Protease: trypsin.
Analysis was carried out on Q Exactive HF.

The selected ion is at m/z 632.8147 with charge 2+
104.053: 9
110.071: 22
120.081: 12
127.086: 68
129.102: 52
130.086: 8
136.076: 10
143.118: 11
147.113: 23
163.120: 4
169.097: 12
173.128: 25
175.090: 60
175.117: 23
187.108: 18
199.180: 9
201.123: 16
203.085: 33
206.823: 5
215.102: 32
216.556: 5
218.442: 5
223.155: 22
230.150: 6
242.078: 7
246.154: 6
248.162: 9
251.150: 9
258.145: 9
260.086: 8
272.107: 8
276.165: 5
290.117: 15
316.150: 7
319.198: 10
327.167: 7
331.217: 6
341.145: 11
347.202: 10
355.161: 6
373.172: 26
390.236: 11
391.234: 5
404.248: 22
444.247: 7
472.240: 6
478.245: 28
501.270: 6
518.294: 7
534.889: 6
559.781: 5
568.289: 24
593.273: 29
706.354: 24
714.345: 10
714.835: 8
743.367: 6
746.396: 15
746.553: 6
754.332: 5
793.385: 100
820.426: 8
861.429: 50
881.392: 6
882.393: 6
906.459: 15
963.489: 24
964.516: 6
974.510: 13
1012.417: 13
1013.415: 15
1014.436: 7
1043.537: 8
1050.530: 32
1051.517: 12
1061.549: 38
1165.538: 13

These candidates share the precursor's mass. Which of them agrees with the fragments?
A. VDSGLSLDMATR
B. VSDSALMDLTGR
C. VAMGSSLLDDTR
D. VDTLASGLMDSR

Answer: A

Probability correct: 99%
Assigned peaks:
y1: 175.117
y2: 276.165
y3: 347.202
y4: 478.245
y5: 593.273
y6: 706.354
y7: 793.385
y8: 906.459
y9: 963.489
y10: 1050.530
y11: 1165.538
b2: 215.102
b5: 472.240
b4-H2O: 341.145
a2: 187.108
a5: 444.247
internal-DSG-H2O: 242.078
internal-SGL: 258.145
internal-DSG: 260.086
internal-SLD: 316.150
internal-DSGL: 373.172
imm M: 104.053